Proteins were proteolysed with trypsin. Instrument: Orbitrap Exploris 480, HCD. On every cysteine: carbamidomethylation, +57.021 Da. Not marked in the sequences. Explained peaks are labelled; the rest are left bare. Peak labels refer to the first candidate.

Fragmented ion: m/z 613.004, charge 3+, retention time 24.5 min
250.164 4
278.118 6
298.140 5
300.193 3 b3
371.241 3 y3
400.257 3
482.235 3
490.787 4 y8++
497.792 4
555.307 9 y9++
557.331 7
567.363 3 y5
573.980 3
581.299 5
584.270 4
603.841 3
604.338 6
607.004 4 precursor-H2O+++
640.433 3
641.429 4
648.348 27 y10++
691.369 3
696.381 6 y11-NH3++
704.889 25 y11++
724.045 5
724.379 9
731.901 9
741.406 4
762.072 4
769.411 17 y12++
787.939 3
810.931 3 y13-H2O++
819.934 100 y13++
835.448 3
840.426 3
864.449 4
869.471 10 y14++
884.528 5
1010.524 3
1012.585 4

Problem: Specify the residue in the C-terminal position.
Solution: R, arginine.

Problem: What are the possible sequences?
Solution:
1. VVTELWEQERPVPVR, high